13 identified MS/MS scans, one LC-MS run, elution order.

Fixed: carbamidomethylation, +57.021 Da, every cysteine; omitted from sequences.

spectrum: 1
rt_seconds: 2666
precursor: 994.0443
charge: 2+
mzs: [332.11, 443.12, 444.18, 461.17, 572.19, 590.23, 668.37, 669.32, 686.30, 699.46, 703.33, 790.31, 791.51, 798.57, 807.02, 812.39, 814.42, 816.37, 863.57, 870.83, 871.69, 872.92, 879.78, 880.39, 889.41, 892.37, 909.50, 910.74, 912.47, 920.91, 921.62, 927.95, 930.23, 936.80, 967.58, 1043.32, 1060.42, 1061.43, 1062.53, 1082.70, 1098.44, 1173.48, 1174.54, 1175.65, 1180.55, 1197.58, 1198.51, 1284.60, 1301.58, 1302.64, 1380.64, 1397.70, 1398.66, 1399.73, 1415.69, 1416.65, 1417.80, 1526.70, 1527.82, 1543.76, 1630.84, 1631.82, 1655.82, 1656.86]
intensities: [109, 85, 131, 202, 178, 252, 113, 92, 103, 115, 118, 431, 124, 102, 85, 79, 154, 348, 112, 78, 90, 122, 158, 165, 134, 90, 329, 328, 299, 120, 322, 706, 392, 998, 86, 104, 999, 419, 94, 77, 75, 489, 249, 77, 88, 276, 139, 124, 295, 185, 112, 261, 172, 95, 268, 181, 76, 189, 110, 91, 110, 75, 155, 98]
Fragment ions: 332.11 is y(3) +GQK | 461.17 is y(4) +E | 590.23 is y(5) +E | 703.33 is y(6) +I | 790.31 is y(7) +S | 889.41 is y(8) +V | 1060.42 is y(10) +GN | 1173.48 is y(11) +I | 1301.58 is y(12) +K | 1415.69 is y(13) +N | 1543.76 is y(14) +K | 1630.84 is y(15) +S | 816.37 is y(15)²⁺ | 880.39 is y(16)²⁺ +K | 936.80 is y(17)²⁺ +L | 444.18 is b(4) | 572.19 is b(5) +K | 686.30 is b(6) +N | 814.42 is b(7) +K | 1098.44 is b(10) +IGN | 1197.58 is b(11) +V | 1284.60 is b(12) +S | 1397.70 is b(13) +I | 1655.82 is b(15) +EE | 920.91 is b(17)²⁺ +GQ | 443.12 is y(4)-H2O | 807.02 is y(15)-H2O²⁺ | 870.83 is y(16)-H2O²⁺ | 668.37 is b(6)-H2O | 909.50 is b(8)-H2O | 1180.55 is b(11)-NH3 | 1380.64 is b(13)-NH3 | 699.46 is b(13)²⁺ or y(13)-H2O²⁺ | 1526.70 is b(14) or y(14)-NH3 | 791.51 is y(7) iso1 | 1061.43 is y(10) iso1 | 1174.54 is y(11) iso1 | 1198.51 is b(11) iso1 | 1302.64 is y(12) iso1 | 1416.65 is y(13) iso1 | 1631.82 is y(15) iso1 | 1656.86 is b(15) iso1
Shortlist:
1) DLKSKNKIGNVSIEEGQK (almost certain)

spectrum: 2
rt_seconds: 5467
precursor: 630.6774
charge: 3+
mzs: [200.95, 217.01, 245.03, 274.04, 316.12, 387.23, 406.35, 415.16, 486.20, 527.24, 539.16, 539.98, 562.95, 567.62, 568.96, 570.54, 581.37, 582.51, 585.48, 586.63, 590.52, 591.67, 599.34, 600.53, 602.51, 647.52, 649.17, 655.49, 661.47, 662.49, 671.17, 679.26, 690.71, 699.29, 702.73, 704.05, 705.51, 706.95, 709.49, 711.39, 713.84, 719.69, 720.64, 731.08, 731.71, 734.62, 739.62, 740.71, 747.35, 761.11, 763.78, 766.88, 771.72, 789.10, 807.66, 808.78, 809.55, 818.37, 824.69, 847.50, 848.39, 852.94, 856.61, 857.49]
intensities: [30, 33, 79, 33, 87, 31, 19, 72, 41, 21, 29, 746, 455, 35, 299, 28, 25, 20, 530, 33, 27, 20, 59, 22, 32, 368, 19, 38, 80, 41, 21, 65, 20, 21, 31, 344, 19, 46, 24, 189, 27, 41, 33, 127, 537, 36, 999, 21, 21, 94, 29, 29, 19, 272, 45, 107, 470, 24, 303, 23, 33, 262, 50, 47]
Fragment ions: 818.37 is y(7) | 661.47 is y(11)²⁺ | 711.39 is y(12)²⁺ +V | 808.78 is y(14)²⁺ +PV | 539.98 is y(14)³⁺ | 852.94 is y(15)²⁺ +S | 568.96 is y(15)³⁺ | 274.04 is b(3) +DAS | 856.61 is b(16)²⁺
Shortlist:
1) DASPVVVKYLNNKLAVC (almost certain)

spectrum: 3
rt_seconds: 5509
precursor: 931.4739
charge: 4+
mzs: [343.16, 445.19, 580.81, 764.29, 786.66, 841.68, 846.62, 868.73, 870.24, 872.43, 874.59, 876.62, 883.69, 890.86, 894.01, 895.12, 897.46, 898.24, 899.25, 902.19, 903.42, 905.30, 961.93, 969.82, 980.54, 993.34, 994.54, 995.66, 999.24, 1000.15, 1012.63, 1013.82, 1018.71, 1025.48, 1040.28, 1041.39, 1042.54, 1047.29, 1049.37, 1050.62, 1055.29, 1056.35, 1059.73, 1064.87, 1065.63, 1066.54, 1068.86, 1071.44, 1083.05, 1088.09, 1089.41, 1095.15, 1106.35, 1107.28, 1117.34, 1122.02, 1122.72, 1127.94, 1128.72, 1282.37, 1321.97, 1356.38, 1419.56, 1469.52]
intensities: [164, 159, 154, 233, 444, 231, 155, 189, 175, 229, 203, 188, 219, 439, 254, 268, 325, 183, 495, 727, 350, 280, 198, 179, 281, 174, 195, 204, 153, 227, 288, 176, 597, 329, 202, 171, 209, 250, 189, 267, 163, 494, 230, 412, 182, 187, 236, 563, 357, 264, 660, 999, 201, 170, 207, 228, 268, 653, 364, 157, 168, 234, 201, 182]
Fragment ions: 445.19 is y(4) | 899.25 is y(8) | 1012.63 is y(9) +L | 902.19 is y(17)²⁺ | 1282.37 is y(25)²⁺ | 1127.94 is y(32)³⁺ | 343.16 is b(3) +DNI | 580.81 is b(10)²⁺ | 786.66 is b(15)²⁺ | 1025.48 is b(19)²⁺ | 1068.86 is b(20)²⁺ +S | 1356.38 is b(26)²⁺ | 1122.72 is b(32)³⁺ | 994.54 is y(9)-H2O | 1059.73 is b(20)-H2O²⁺ | 1013.82 is y(9) iso1
Shortlist:
1) DNIVASKLYRPGSVAYVSKSGGMSNELNNIISHTT (highly likely)

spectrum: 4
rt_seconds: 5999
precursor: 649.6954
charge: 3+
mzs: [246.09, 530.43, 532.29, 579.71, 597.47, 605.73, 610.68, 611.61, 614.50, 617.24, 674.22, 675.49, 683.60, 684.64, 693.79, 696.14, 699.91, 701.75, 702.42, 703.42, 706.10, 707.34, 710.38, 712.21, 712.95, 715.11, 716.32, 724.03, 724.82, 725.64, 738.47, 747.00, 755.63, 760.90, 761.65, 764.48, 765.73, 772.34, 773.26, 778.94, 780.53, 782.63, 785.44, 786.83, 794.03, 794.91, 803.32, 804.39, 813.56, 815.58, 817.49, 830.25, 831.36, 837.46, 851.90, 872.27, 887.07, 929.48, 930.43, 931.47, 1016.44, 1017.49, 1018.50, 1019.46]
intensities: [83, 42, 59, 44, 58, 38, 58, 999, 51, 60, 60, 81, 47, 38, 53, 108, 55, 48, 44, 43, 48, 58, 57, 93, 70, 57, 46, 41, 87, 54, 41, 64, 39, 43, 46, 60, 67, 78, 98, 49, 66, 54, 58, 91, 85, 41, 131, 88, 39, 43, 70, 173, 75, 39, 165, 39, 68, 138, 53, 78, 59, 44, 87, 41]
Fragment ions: 246.09 is y(2) +VK | 803.32 is y(6) | 931.47 is y(7) +K | 1018.50 is y(8) +S | 611.61 is y(15)³⁺ | 532.29 is b(4) | 702.42 is b(6) +IG | 830.25 is b(7) +Q | 929.48 is b(8) +V | 1016.44 is b(9) +S | 693.79 is b(12)²⁺ +KEL | 786.83 is b(13)²⁺ +W | 851.90 is b(14)²⁺ +E | 804.39 is y(6) iso1 | 831.36 is b(7) iso1 | 930.43 is b(8) iso1 | 1017.49 is b(9) iso1 | 1019.46 is y(8) iso1
Shortlist:
1) DFRLIGQVSKELWEVK (almost certain)

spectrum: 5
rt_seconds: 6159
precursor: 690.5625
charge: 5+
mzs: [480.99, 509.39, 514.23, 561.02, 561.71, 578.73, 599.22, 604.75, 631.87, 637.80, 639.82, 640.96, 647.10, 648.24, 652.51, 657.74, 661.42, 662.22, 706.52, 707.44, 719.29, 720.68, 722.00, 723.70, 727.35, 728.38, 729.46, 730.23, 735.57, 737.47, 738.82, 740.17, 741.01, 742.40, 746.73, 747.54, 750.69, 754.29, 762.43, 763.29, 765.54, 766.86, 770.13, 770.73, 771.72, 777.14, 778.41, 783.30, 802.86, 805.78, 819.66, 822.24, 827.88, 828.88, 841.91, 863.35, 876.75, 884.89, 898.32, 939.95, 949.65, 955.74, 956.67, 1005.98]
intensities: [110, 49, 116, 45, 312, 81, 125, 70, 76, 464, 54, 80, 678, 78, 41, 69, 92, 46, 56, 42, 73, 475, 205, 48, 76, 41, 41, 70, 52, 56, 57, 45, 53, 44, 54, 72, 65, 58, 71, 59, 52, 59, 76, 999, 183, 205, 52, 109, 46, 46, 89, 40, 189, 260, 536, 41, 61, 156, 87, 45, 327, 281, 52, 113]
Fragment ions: 949.65 is y(7) | 722.00 is y(12)²⁺ | 770.73 is y(13)²⁺ +P | 827.88 is y(14)²⁺ +D | 884.89 is y(15)²⁺ +I | 1005.98 is y(17)²⁺ +LE | 647.10 is b(11)²⁺ | 720.68 is b(12)²⁺ +F | 777.14 is b(13)²⁺ +L | 841.91 is b(14)²⁺ +E | 561.71 is b(14)³⁺ | 898.32 is b(15)²⁺ +I | 599.22 is b(15)³⁺ | 955.74 is b(16)²⁺ +D
Shortlist:
1) DEIATRRALEHFLEIDPSFASTREYQLLK (highly likely)

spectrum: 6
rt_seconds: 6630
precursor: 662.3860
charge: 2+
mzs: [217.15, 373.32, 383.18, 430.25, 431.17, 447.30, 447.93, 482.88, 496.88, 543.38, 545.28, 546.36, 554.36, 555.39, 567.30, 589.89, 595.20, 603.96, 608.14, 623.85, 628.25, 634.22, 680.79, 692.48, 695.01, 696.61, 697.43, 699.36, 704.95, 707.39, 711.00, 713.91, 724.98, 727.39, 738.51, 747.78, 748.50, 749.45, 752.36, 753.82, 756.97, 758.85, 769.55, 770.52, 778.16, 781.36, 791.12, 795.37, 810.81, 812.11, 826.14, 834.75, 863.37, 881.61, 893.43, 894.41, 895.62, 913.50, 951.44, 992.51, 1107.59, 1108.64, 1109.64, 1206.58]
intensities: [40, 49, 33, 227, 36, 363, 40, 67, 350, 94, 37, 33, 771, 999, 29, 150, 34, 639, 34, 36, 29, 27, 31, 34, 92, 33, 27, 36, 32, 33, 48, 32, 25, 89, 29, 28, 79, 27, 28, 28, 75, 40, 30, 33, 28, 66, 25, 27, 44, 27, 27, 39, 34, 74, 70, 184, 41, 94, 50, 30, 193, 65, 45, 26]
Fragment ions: 217.15 is y(2) +VV | 373.32 is y(3) +R | 430.25 is y(4) +G | 543.38 is y(5) +L | 727.39 is y(7) +AL | 913.50 is y(9) +GE | 555.39 is y(11)²⁺ +PV | 781.36 is b(8) | 894.41 is b(9) +L | 951.44 is b(10) +G | 1107.59 is b(11) +R | 554.36 is b(11)²⁺ | 1206.58 is b(12) +V | 603.96 is b(12)²⁺ | 383.18 is a(4) | 431.17 is y(4) iso1 | 1108.64 is b(11) iso1
Shortlist:
1) DVPVGEALLGRVV (almost certain)

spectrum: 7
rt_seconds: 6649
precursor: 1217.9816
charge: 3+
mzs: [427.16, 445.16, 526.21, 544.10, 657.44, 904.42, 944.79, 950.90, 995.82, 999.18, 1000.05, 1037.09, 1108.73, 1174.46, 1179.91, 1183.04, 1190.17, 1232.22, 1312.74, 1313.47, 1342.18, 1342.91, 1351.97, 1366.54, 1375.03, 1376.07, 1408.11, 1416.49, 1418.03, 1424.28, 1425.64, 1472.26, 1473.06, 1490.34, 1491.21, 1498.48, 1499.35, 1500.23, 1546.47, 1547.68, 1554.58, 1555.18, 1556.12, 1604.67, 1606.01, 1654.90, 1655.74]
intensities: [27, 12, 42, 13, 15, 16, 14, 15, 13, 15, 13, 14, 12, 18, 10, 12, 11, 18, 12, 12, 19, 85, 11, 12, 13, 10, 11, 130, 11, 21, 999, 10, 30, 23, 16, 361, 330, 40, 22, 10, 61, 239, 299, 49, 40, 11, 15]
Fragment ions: 1498.48 is y(26)²⁺ | 1555.18 is y(27)²⁺ +I | 1604.67 is y(28)²⁺ +V | 427.16 is b(4)-H2O | 526.21 is b(5)-H2O
Shortlist:
1) DVETVIFPQNMYLITTRQQVKKDIGVGAQNVF (highly likely)

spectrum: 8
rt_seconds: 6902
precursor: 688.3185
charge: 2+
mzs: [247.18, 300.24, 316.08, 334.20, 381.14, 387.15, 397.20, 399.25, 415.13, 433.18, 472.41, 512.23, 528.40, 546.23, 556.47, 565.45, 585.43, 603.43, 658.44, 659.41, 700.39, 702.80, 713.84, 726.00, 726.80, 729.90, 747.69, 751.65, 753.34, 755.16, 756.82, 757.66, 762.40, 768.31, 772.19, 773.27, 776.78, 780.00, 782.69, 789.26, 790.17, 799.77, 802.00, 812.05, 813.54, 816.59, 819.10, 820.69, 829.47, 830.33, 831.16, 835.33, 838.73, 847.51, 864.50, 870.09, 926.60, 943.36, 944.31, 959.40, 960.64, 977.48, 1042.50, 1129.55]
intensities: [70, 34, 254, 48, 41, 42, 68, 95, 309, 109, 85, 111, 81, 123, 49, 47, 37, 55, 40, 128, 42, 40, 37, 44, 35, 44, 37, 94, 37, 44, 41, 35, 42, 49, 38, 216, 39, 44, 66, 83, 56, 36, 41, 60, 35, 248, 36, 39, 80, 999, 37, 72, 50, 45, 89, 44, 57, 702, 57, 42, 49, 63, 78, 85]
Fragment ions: 399.25 is y(3) +ENH | 512.23 is y(4) +L | 659.41 is y(5) +F | 773.27 is y(6) +N | 387.15 is y(6)²⁺ | 830.33 is y(7) +G | 943.36 is y(8) +I | 472.41 is y(8)²⁺ | 1042.50 is y(9) +V | 1129.55 is y(10) +S | 247.18 is b(2) +DM | 334.20 is b(3) +S | 433.18 is b(4) +V | 546.23 is b(5) +I | 864.50 is b(8) +GNF | 977.48 is b(9) +L | 381.14 is y(3)-H2O | 316.08 is b(3)-H2O | 415.13 is b(4)-H2O | 959.40 is b(9)-H2O | 831.16 is y(7) iso1 | 944.31 is y(8) iso1
Shortlist:
1) DMSVIGNFLENH (almost certain)

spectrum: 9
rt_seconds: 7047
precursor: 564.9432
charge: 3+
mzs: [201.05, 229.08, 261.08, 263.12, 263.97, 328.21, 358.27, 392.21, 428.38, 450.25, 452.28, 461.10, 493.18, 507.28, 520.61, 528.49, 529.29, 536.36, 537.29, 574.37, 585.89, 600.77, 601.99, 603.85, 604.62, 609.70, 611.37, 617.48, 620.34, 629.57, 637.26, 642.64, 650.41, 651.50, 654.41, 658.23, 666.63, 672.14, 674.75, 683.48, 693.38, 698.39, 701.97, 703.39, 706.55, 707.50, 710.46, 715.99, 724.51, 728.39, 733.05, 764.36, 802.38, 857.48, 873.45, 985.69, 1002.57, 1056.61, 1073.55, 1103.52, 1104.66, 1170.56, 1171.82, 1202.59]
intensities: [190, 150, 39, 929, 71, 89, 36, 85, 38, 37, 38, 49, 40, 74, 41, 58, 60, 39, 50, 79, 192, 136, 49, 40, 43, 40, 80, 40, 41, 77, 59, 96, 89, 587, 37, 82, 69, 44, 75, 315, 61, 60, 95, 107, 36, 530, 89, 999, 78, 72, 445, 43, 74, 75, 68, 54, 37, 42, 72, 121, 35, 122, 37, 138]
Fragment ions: 263.12 is y(2) +PF | 392.21 is y(3) +E | 637.26 is y(5) +NM | 683.48 is y(12)²⁺ | 733.05 is y(13)²⁺ +V | 229.08 is b(2) +DL | 328.21 is b(3) +V | 728.39 is b(7) | 857.48 is b(8) +E | 493.18 is b(9)²⁺ +K | 1056.61 is b(10) +A | 1170.56 is b(11) +N | 585.89 is b(11)²⁺ | 651.50 is b(12)²⁺ +M | 715.99 is b(13)²⁺ +E | 764.36 is b(14)²⁺ +P | 620.34 is y(5)-NH3 | 611.37 is b(6)-H2O | 710.46 is b(7)-H2O | 201.05 is a(2) | 642.64 is b(12)-H2O²⁺ or b(12)-NH3²⁺
Shortlist:
1) DLVTEAVEKANMEPF (almost certain)

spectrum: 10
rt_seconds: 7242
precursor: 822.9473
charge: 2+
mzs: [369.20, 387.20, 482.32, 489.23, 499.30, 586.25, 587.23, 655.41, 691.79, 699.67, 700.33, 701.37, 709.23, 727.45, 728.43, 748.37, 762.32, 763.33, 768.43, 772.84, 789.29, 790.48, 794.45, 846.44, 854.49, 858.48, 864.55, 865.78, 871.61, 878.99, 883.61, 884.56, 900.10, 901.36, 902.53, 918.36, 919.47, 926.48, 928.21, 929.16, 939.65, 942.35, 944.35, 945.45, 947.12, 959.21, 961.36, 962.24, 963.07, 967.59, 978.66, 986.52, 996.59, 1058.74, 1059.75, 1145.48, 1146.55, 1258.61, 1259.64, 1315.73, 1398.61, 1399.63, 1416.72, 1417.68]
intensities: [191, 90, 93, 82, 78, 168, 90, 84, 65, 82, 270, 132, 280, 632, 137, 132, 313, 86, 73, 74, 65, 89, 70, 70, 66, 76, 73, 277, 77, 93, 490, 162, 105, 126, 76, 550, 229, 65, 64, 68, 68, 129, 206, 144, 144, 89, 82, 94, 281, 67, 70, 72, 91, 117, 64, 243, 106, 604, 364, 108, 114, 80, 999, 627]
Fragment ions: 387.20 is y(4) | 727.45 is y(7) +KVL | 883.61 is y(9) +GV | 996.59 is y(10) +L | 499.30 is y(10)²⁺ | 762.32 is b(6) | 918.36 is b(8) +GV | 1145.48 is b(10) +KV | 1258.61 is b(11) +L | 1315.73 is b(12) +G | 1416.72 is b(13) +T | 369.20 is y(4)-H2O | 482.32 is y(5)-H2O | 978.66 is y(10)-H2O | 901.36 is b(8)-NH3 | 1398.61 is b(13)-H2O | 728.43 is y(7) iso1 | 763.33 is b(6) iso1 | 884.56 is y(9) iso1 | 902.53 is b(8)-NH3 iso1 | 919.47 is b(8) iso1 | 1146.55 is b(10) iso1 | 1259.64 is b(11) iso1 | 1417.68 is b(13) iso1
Shortlist:
1) DEFEQLGVKVLGTPI (almost certain)

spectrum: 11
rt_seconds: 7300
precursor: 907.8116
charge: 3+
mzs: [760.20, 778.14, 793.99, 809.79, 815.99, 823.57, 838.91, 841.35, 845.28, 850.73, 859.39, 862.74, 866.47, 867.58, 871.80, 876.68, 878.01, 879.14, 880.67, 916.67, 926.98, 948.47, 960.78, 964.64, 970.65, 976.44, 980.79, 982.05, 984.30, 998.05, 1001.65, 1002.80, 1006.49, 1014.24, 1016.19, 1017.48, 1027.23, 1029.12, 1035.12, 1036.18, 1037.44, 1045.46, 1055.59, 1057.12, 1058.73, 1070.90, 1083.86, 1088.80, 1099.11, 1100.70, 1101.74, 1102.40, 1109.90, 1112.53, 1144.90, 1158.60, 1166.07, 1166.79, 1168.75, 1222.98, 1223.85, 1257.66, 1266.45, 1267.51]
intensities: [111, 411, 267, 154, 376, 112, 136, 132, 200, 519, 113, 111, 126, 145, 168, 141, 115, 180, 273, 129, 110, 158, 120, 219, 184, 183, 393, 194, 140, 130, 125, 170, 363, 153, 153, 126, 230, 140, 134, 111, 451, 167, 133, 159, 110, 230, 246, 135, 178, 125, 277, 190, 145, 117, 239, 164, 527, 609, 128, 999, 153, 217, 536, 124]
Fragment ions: 1001.65 is y(18)²⁺ | 815.99 is b(14)²⁺ | 880.67 is b(15)²⁺ +E | 980.79 is b(17)²⁺ +AE | 1037.44 is b(18)²⁺ +I | 1101.74 is b(19)²⁺ +E | 1222.98 is b(21)²⁺ +EL | 1266.45 is b(22)²⁺ +S | 1166.07 is b(20)²⁺ or y(21)²⁺
Shortlist:
1) DYIIQSAKDKVQKLEAEIEELSTA (highly likely)

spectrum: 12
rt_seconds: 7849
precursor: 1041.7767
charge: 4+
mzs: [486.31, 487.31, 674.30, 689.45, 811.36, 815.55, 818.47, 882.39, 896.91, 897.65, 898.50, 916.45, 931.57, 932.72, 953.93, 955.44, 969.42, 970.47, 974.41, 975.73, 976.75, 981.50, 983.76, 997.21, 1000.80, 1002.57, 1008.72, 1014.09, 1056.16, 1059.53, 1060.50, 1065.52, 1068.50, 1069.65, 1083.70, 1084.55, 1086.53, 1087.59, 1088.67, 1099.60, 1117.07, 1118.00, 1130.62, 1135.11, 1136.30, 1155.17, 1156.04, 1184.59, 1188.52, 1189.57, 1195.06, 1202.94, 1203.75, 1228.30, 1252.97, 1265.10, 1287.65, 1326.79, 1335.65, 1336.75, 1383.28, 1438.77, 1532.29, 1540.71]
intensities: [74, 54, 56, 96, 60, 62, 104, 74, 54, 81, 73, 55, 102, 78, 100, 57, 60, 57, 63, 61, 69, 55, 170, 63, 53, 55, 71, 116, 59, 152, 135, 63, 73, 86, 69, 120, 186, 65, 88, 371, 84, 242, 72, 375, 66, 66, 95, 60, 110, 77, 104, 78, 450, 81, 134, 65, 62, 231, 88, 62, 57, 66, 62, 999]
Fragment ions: 689.45 is y(6) | 818.47 is y(7) +E | 931.57 is y(8) +L | 1002.57 is y(9) +A | 1059.53 is y(10) +G | 1188.52 is y(11) +E | 1335.65 is y(12) +F | 896.91 is y(17)²⁺ | 953.93 is y(18)²⁺ +I | 1252.97 is y(24)²⁺ | 486.31 is b(4) | 815.55 is b(7) +SEL | 916.45 is b(8) +T | 1086.53 is b(10) +GI | 955.44 is b(9)-H2O | 1068.50 is b(10)-H2O | 1069.65 is b(10)-NH3 | 674.30 is a(6) | 932.72 is y(8) iso1 | 1087.59 is b(10) iso1 | 1189.57 is y(11) iso1 | 1336.75 is y(12) iso1
Shortlist:
1) DEKLSELTGIPGCIFVHASGFIGGNQTFEGALEMARKAL (almost certain)

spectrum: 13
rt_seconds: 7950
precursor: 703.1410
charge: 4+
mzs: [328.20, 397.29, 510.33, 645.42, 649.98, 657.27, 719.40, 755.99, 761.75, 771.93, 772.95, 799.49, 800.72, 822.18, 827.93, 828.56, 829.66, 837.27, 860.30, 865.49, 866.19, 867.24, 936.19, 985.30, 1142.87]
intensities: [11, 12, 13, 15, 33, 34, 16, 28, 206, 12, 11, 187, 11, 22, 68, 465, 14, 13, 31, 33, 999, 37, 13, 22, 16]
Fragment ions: 985.30 is y(17)²⁺ | 761.75 is y(20)³⁺ +EAL | 799.49 is y(21)³⁺ +I | 828.56 is y(22)³⁺ +S | 866.19 is y(23)³⁺ +L | 328.20 is b(3) +DVL | 657.27 is b(6) +SIE
Shortlist:
1) DVLSIEALVDLVFLRGLTMQNAVHR (highly likely)

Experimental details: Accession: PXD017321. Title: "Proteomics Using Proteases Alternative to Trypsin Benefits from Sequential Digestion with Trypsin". The analysed material came from Schizosaccharomyces pombe OY26. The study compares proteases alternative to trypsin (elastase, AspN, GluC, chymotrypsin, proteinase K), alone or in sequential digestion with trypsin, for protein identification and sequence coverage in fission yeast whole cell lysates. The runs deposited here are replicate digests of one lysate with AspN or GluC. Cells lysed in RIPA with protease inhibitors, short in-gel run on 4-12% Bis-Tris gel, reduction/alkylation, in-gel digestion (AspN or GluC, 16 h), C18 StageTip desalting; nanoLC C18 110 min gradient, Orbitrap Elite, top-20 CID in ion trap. Recorded for this sample: strain: oy26; material: whole cell lysate; extract: in-gel digest with AspN. Protease used: Asp-N. Acquired on LTQ Orbitrap Elite with CID. Fragment m/z values are accurate only to about 0.5.